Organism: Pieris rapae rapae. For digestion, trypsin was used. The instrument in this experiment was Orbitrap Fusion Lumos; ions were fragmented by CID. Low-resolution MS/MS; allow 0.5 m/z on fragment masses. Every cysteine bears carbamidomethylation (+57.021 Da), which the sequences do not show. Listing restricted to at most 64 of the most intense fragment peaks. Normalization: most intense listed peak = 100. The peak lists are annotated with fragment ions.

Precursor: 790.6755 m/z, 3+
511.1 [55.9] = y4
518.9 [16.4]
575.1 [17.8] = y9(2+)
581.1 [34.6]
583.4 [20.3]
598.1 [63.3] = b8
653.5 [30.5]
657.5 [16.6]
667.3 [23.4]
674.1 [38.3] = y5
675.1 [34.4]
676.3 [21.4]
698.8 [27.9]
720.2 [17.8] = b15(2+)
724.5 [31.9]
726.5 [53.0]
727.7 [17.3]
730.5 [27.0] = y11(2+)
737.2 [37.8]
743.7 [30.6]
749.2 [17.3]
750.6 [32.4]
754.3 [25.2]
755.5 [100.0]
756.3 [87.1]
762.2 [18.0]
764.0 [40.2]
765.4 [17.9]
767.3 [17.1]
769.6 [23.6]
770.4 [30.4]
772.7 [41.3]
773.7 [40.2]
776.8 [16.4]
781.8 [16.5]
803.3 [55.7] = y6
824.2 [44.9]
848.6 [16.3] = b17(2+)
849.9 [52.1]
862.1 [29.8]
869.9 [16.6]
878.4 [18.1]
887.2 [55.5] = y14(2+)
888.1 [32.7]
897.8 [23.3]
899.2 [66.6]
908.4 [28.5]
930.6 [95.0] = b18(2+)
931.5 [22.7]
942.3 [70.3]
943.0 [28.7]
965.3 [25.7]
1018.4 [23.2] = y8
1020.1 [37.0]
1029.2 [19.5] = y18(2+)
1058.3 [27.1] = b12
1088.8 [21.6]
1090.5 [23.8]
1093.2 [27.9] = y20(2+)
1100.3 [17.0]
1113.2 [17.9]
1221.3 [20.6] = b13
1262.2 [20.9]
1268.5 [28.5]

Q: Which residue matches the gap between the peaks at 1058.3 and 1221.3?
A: The gap is 163.0, which matches tyrosine (Y), residue mass 163.1.

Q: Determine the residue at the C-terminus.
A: Lysine, written K.

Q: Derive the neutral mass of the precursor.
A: 2369.005 Da, found by subtracting 1.00728 from the m/z and multiplying the difference by 3.

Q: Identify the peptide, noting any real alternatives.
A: NAGAGGAVPSEFYMSQEYFCGK - high, 99%